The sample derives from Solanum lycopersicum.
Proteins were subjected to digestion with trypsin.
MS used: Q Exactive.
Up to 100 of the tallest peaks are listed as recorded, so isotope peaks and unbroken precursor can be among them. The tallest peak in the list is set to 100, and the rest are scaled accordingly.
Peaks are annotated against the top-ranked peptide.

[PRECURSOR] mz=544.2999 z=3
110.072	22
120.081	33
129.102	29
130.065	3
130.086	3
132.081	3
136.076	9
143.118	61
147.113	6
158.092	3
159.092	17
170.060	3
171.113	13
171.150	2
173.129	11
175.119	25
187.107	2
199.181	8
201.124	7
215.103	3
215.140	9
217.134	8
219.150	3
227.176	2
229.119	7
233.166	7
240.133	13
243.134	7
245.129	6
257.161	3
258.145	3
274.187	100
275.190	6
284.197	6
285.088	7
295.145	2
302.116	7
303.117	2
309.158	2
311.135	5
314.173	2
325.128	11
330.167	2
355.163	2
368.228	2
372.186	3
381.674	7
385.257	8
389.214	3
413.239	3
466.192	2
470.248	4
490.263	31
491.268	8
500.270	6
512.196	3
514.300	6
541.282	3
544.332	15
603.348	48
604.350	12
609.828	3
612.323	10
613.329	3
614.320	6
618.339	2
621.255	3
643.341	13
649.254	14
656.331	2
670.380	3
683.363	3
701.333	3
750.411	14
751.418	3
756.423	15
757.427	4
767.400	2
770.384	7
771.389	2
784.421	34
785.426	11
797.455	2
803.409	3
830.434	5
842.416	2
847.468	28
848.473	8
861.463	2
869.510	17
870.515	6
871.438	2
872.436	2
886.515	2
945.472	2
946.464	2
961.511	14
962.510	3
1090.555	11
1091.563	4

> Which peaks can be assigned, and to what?
120.08,imm(F)
143.12,a2
158.09,y1-NH3
171.11,b2
175.12,y1
187.11,internal DV-CO
199.18,internal II-CO
215.10,internal DV
215.14,internal IT
217.13,internal PF-CO
227.18,internal II
240.13,internal EK-H2O
243.13,internal IE
245.13,internal PF
257.16,y2-NH3
258.15,internal EK
274.19,y2
275.19,y2+i
284.20,b3
330.17,internal ITD
372.19,y3-NH3
389.21,y3
413.24,b4
490.26,y4
491.27,y4+i
500.27,internal IEKE
603.35,y5
604.35,y5+i
609.83,y10(2+)
670.38,b6
750.41,y6
751.42,y6+i
756.42,a7
757.43,a7+i
767.40,b7-NH3
784.42,b7
785.43,b7+i
830.43,y7-NH3
847.47,y7
848.47,y7+i
961.51,y8
962.51,y8+i
1090.56,y9
1091.56,y9+i

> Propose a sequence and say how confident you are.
{"GIIEKENPFITDVR": "confident"}

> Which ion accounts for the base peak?
m/z 274.187 corresponds to y2, i.e. the last 2 residues (VR), charge 1+.

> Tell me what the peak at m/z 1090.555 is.
For m/z 1090.555, the assignment is y9: the last 9 residues (ENPFITDVR), charge 1+.

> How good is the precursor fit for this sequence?
Error in ppm: +3.2 (calculated m/z 544.2982).

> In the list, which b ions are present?
b2, b3, b4, b6 and b7.